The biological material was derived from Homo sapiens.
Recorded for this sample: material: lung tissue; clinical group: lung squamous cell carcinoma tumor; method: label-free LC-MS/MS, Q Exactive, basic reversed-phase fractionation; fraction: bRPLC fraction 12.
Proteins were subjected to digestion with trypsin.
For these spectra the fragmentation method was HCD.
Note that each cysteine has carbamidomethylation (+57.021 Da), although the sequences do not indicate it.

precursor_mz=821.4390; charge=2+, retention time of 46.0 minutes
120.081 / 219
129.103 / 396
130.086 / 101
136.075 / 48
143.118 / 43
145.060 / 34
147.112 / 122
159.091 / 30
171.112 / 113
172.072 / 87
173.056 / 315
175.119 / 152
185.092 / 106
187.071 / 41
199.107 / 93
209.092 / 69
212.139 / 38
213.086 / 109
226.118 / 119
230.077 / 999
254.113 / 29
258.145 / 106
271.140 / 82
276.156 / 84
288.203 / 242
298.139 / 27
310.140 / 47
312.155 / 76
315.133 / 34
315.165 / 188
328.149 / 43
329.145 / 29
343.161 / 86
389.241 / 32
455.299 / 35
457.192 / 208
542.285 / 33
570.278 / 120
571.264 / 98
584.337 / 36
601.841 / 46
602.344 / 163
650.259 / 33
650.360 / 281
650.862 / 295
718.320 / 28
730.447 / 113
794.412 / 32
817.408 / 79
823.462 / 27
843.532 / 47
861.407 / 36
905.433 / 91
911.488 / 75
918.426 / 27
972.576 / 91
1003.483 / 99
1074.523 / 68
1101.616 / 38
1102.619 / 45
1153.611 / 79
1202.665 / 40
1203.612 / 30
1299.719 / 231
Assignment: (carb)-EGLPTEEIKNVLEK 99%
PTMs: carbamylation on the N-terminus; Elemental formula: C71H120N18O26; Calculated monoisotopic mass: 1640.8621 Da; Error: +0.8 ppm; From protein: Utrophin (UTRN, P46939); Residues: 762-775; Taxon: Homo sapiens; Order not fixed by the main ion series: K9-V11
Ion assignments:
| m/z | ion |
|---|---|
| 147.112 | y1 |
| 276.156 | y2 |
| 389.241 | y3 |
| 730.447 | y6 |
| 843.532 | y7 |
| 972.576 | y8 |
| 1101.616 | y9 |
| 1202.665 | y10 |
| 601.841 | y10++ |
| 1299.719 | y11 |
| 650.360 | y11++ |
| 173.056 | b1 |
| 230.077 | b2 |
| 343.161 | b3 |
| 129.103 | y1-H2O |
| 130.086 | y1-NH3 |
| 258.145 | y2-H2O |
| 584.337 | y5-H2O |
| 145.060 | a1 |
| 315.165 | a3 |
| 143.118 | int. GL-CO |
| 171.112 | int. GL |
| 199.107 | int. PT |
| 310.140 | int. PTE-H2O |
| 328.149 | int. PTE |
| 455.299 | int. IKNV |
| 457.192 | int. PTEE |
| 570.278 | int. PTEEI |
| 650.862 | y11++ isotope |
| 1102.619 | y9 isotope |